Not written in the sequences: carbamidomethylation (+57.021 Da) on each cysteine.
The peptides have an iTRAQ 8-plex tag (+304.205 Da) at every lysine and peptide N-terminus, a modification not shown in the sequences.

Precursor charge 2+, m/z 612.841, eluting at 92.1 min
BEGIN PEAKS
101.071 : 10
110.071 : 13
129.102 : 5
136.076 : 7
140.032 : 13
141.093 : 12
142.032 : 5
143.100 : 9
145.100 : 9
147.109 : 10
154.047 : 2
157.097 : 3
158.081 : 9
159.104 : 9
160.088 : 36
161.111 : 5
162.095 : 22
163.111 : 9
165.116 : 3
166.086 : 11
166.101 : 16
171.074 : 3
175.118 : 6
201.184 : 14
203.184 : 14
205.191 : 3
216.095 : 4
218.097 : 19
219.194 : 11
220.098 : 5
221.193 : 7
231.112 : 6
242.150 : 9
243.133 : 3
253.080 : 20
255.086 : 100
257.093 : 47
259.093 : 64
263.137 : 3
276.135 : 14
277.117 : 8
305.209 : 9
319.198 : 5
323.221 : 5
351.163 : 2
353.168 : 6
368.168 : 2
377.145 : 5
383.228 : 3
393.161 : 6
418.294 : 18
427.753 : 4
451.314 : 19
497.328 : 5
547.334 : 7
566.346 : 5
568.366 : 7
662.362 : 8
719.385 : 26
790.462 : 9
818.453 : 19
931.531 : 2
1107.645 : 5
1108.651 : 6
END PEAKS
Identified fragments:
ion	m/z
y1 +F	166.086
b1 +I	418.294
b2 +E	547.334
b3 +D	662.362
b4 +G	719.385
b5 +V	818.453
b6 +L	931.531
y2-H2O	276.135
y2-NH3	277.117
a5	790.462
Q immonium	101.071
tag ion	305.209
Top candidate: IEDGVLQF
Confidence: 0.85
Other candidates: something unlisted (0.15)
Calculated monoisotopic mass: 1223.6705 Da
Explained intensity: 19%
Bonds covered: 7 of 7
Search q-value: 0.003
From protein: Collagen alpha-3(VI) chain (COL6A3, P12111)
Organism: Homo sapiens

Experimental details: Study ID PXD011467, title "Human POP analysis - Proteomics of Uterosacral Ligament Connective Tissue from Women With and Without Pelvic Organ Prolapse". Species: Homo sapiens. Experimental condition: material: uterosacral ligament connective tissue. The digest was prepared with trypsin. Instrument used: Q Exactive.